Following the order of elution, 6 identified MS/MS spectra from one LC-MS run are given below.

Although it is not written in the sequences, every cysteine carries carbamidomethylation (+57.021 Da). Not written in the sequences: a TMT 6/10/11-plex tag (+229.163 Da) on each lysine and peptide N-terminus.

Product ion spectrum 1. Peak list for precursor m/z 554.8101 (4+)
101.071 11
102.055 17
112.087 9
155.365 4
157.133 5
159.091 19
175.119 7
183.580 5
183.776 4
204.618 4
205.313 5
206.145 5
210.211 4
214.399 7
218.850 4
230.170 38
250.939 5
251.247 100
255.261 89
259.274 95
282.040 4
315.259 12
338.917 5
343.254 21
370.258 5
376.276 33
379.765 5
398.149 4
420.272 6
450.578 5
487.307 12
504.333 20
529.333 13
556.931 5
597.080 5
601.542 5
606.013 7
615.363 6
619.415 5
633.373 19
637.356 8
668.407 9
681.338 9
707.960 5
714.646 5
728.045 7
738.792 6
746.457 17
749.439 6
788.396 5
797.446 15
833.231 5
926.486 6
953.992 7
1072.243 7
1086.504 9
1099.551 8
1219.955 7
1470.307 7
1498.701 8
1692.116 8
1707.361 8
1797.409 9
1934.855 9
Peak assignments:
376.276 y1 +K
504.333 y2 +Q
633.373 y3 +E
746.457 y4 +L
637.356 y8++
343.254 b1 +I
529.333 b2 +W
487.307 y2-NH3
615.363 y3-H2O
668.407 b3-NH3
797.446 b4-NH3
926.486 b5-NH3
315.259 a1
101.071 imm Q
102.055 imm E
112.087 imm R-NH3
159.091 imm W
230.170 tag ion
Suggested sequence: IWREEQQDRLEQK (near certain, 98%)

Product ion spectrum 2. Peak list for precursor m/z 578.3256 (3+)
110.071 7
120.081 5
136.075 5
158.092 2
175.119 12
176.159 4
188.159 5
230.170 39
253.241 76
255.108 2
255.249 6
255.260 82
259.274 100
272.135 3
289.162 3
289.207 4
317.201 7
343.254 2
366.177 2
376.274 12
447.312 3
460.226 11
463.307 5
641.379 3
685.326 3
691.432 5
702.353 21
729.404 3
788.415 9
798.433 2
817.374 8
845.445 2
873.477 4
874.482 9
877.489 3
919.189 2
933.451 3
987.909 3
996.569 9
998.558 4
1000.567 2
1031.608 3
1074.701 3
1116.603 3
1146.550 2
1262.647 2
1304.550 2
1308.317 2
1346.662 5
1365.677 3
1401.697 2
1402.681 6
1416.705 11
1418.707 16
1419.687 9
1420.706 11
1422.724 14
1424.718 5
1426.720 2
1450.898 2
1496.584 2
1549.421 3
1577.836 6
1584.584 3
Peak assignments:
175.119 y1 +R
289.162 y2 +N
460.226 y4 +GN
702.353 y6 +LE
817.374 y7 +D
317.201 b1 +S
1031.608 b5
158.092 y1-NH3
272.135 y2-NH3
685.326 y6-NH3
289.207 a1
230.170 tag ion
Suggested sequence: SLKEDLEGNNR (very likely, 90%)

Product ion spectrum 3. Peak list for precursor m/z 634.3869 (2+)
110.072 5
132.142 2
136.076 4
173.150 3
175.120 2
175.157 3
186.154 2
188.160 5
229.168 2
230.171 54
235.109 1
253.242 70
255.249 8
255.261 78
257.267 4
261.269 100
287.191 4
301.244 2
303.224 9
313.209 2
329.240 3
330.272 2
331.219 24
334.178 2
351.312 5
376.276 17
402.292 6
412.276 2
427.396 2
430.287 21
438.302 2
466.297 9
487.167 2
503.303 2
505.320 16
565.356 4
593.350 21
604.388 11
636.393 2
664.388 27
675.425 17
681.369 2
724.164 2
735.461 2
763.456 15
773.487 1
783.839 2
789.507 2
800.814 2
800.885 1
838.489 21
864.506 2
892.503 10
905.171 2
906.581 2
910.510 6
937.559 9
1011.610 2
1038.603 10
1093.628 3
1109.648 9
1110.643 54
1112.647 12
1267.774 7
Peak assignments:
376.276 y1 +K
505.320 y2 +E
604.388 y3 +V
675.425 y4 +A
838.489 y5 +Y
937.559 y6 +V
331.219 b1 +T
430.287 b2 +V
593.350 b3 +Y
664.388 b4 +A
763.456 b5 +V
892.503 b6 +E
412.276 b2-H2O
303.224 a1
402.292 a2
565.356 a3
636.393 a4
735.461 a5
864.506 a6
1267.774 prec
334.178 internal VYA
136.076 imm Y
230.171 tag ion
Suggested sequence: TVYAVEK (very likely, 95%)

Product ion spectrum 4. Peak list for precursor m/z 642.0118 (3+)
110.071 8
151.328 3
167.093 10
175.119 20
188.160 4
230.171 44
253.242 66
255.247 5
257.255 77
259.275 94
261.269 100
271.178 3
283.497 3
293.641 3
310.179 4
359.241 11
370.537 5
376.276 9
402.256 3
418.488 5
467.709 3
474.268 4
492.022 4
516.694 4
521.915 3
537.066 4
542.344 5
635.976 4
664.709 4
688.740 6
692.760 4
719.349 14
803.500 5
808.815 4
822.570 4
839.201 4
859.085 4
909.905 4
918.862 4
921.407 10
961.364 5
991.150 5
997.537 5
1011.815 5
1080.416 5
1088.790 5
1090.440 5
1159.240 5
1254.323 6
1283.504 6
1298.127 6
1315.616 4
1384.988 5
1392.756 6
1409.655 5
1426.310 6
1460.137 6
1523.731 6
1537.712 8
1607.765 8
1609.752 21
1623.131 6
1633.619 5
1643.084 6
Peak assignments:
175.119 y1 +R
359.241 y3 +AI
474.268 y4 +D
719.349 y6 +NM
921.407 y8 +SD
803.500 b3 +SKE
402.256 b3++
271.178 y2-NH3
230.171 tag ion
Suggested sequence: SKESLSDNMDAIR (very likely, 85%)

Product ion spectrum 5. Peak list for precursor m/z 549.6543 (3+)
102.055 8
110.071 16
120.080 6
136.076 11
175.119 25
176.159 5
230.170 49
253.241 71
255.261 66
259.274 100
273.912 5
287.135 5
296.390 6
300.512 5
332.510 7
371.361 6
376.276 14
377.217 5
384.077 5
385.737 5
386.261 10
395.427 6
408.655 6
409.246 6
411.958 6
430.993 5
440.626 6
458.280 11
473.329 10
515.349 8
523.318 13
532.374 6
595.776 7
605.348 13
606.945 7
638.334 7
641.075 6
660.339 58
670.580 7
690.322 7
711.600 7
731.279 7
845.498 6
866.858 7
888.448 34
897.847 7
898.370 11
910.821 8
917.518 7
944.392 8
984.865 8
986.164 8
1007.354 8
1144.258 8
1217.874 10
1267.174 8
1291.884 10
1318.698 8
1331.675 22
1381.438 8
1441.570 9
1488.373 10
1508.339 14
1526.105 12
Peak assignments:
175.119 y1 +R
532.374 y2 +K
458.280 b2 +VE
660.339 b4 +SD
888.448 b6 +LD
515.349 y2-NH3
102.055 imm E
230.170 tag ion
Suggested sequence: VESDLDNLKR (very likely, 85%)

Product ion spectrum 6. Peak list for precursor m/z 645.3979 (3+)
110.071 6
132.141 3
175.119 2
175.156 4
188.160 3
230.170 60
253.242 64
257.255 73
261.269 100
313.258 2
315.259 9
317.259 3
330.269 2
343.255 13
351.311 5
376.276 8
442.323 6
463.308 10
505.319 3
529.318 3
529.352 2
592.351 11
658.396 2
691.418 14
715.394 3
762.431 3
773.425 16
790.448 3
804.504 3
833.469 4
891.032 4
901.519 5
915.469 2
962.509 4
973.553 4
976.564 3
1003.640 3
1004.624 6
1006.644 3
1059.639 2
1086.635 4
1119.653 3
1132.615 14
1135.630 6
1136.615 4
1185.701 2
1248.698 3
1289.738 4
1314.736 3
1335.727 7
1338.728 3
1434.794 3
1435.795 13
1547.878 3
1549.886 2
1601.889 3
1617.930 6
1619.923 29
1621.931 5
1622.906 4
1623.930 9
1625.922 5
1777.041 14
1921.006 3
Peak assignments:
376.276 y1 +K
463.308 y2 +S
592.351 y3 +E
691.418 y4 +V
804.504 y5 +I
343.255 b1 +I
442.323 b2 +V
529.352 b3 +S
658.396 b4 +E
773.425 b5 +D
315.259 a1
230.170 tag ion
Suggested sequence: IVSEDKIVESK (near certain, 99%)

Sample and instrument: The sample analysed here came from Mytilus galloprovincialis. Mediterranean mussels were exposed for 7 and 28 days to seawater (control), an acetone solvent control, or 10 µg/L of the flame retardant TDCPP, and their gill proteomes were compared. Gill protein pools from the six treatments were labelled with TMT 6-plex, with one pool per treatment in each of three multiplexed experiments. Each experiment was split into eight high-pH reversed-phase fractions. The sample: run type: fraction series; material: gills; mixed conditions: control, solvent control (acetone) and TDCPP 10 µg/L at 7 and 28 days; extract: high pH reversed-phase peptide fraction; fraction: fraction 4. The protein sample was treated with trypsin for digestion. Source instrument: LTQ Orbitrap Elite.